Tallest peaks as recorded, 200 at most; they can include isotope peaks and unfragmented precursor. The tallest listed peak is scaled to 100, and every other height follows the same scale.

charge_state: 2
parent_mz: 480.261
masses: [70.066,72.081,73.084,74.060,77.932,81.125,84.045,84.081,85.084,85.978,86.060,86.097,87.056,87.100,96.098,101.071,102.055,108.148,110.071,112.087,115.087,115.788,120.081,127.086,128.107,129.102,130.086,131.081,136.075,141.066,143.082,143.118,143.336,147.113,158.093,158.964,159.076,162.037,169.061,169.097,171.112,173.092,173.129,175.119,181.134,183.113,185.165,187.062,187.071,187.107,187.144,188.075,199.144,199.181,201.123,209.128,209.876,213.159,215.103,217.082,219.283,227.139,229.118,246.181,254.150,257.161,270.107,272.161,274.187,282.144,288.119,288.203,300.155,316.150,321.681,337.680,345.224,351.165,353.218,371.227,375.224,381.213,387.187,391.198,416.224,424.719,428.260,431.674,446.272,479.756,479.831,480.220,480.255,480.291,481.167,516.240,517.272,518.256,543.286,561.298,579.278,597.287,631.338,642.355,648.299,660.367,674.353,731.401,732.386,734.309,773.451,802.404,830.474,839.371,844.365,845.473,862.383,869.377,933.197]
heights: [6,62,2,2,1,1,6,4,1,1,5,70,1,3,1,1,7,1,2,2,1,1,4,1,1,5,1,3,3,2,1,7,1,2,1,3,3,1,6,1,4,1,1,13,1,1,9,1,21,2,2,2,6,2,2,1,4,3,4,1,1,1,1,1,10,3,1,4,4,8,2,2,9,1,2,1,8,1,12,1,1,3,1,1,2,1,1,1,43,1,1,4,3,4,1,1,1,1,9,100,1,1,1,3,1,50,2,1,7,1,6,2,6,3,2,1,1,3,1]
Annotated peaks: y1 (175.119), y2 (274.187), y3 (345.224), y4 (446.272), y5 (561.298), y6 (660.367), y7 (773.451), y8 (830.474), b2 (187.071), b3 (300.155), y1-NH3 (158.093), y2-NH3 (257.161), y4-H2O (428.260), y5-H2O (543.286), y6-H2O (642.355), y6-H2O++ (321.681), b2-H2O (169.061), b3-H2O (282.144), b4-H2O (381.213), b6-H2O (597.287), a1 (102.055), a2 (159.076), a3 (272.161), internal GL-CO (143.118), internal GL (171.112), internal TA (173.092), internal LV-CO (185.165), internal VD-CO (187.107), internal LV (213.159), internal VD (215.103), internal DT (217.082), internal DTA-H2O (270.107), internal DTA (288.119), internal VDT (316.150), internal VDTA (387.187), imm(V) (72.081), imm(T) (74.060), imm(E-H2O) (84.045), imm(L/I) (86.097), imm(R-NH3) (112.087), imm(V) isotope (73.084), imm(L/I) isotope (87.100), b2 isotope (188.075)
Candidate: EGLVDTAVR (prob. 99%)
Formula: C40H70N12O15
Share of listed intensity explained: 76%
Cleavages seen: 8 of 8
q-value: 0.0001
From protein: Multifunctional fusion protein (rpoA, A0A060HJ87)

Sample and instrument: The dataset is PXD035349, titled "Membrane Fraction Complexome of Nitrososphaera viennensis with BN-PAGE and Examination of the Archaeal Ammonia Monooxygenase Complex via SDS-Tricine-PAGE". Sample source (organism): Nitrososphaera viennensis EN76. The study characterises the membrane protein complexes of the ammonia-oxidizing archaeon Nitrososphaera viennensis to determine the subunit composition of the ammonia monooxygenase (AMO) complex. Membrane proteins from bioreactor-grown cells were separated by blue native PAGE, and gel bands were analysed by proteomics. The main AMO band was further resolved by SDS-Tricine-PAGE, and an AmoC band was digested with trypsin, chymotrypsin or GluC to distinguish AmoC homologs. Recorded for this sample: strain: EN76; material: membrane fraction; medium: freshwater medium with ammonium chloride and pyruvate; setting: continuous bioreactor culture; extract: n-dodecyl-beta-D-maltoside solubilised membrane proteins, gel bands. The protease here was trypsin. The peptides were measured on Q Exactive HF. Processing: isotope clusters collapsed and converted to charge 1; other peaks left as measured.